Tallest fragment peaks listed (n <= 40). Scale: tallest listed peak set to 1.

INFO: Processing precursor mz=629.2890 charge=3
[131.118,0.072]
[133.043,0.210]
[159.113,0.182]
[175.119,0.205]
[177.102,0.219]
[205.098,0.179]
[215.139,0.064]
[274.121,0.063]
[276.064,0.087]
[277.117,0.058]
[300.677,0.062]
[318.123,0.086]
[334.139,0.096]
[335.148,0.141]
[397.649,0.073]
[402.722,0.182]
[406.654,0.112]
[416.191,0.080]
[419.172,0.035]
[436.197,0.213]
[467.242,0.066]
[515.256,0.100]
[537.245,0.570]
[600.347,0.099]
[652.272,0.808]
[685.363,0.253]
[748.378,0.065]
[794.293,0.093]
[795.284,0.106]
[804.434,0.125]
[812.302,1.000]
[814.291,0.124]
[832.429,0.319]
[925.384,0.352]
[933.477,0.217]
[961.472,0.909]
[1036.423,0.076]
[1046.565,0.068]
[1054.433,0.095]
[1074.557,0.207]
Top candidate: GSDRVIGFELC(cam)DTTC(cam)R
Estimated probability: 99%
Mods: carbamidomethylation on C11 and carbamidomethylation on C15
Elemental formula: C76H124N24O28S2
Calculated mass: 1884.8458 Da
From protein: Sialic acid-specific 9-O-acetylesterase (CCNA_03151, A0A0H3CCH7)
Species: Caulobacter vibrioides
Neutral mass: 1884.845 Da
Residues the ladder does not order: G1-R4, I6-G7
Ions assigned:
- imm(C(cam)), 133.043
- y(1), 175.119
- internal-GF-CO, 177.102
- internal-GF, 205.098
- internal-LC(cam), 274.121
- internal-C(cam)D, 276.064
- internal-FE, 277.117
- y(2)-NH3, 318.123
- internal-GFE, 334.139
- y(2), 335.148
- y(6)-H2O 2+, 397.649
- y(6) 2+, 406.654
- b(4), 416.191
- y(3)-NH3, 419.172
- y(3), 436.197
- b(5), 515.256
- y(4), 537.245
- y(5), 652.272
- b(7), 685.363
- y(6)-H2O, 794.293
- a(8), 804.434
- y(6), 812.302
- b(8), 832.429
- y(7), 925.384
- a(9), 933.477
- b(9), 961.472
- y(8)-H2O, 1036.423
- a(10), 1046.565
- y(8), 1054.433
- b(10), 1074.557

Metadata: The sample analysed here came from Caulobacter vibrioides. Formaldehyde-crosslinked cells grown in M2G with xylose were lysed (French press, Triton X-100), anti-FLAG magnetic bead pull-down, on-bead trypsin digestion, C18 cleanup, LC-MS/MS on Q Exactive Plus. Sample conditions: strain: NA1000 derivative; material: cells; extract: anti-FLAG co-immunoprecipitation after formaldehyde crosslinking. Proteins were subjected to digestion with trypsin. Setup: Q Exactive Plus, HCD.